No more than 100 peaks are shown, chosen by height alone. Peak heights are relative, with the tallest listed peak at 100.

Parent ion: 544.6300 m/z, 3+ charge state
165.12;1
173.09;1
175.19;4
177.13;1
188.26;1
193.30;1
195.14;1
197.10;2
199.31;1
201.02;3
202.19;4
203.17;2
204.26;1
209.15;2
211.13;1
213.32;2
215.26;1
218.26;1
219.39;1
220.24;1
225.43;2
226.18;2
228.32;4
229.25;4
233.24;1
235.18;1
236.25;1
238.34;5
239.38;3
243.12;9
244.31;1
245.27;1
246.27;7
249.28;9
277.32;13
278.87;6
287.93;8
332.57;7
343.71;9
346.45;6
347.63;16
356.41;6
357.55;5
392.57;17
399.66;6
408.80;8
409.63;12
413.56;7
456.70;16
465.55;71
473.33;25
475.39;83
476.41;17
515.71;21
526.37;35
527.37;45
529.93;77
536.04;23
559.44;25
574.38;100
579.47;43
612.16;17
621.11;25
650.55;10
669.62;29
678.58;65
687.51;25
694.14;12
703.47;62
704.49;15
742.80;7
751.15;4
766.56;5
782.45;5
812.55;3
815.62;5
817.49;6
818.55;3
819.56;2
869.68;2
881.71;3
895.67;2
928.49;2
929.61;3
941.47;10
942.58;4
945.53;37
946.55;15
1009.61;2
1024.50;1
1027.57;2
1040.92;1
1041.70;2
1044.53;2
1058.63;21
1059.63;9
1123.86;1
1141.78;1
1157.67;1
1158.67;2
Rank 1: IYDPTINQLVQTAR
Probability: 99%
PTMs: none | Mass error: +0.2 ppm | Bond coverage: 9 of 13 | Measured neutral mass: 1630.868 Da | Peptide ends: one end was not made by the enzyme | Order not shown by the fragments: I1-Y2, P4-I6, Q11-T12
Peak identities:
- 175.19: y1
- 246.27: y2
- 475.39: y4
- 238.34: y4++
- 574.38: y5
- 287.93: y5++
- 687.51: y6
- 815.62: y7
- 929.61: y8
- 465.55: y8++
- 621.11: y11++
- 678.58: y12++
- 277.32: b2
- 703.47: b6
- 817.49: b7
- 409.63: b7++
- 945.53: b8
- 473.33: b8++
- 1058.63: b9
- 529.93: b9++
- 1157.67: b10
- 579.47: b10++
- 694.14: b12++
- 228.32: y2-H2O
- 612.16: y11-H2O++
- 751.15: y13-H2O++
- 928.49: b8-NH3
- 249.28: a2
- 669.62: y12-H2O++ or y6-H2O
- 476.41: y4 M+1
- 704.49: b6 M+1
- 818.55: b7 M+1
- 946.55: b8 M+1
- 1059.63: b9 M+1

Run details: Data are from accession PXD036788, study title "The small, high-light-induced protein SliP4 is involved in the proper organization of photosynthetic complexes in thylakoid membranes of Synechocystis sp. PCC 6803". The biological material was derived from Synechocystis sp. PCC 6803. The protease here was trypsin. The peptides were measured on LTQ Orbitrap Velos. Fragment tolerance: 0.5 m/z.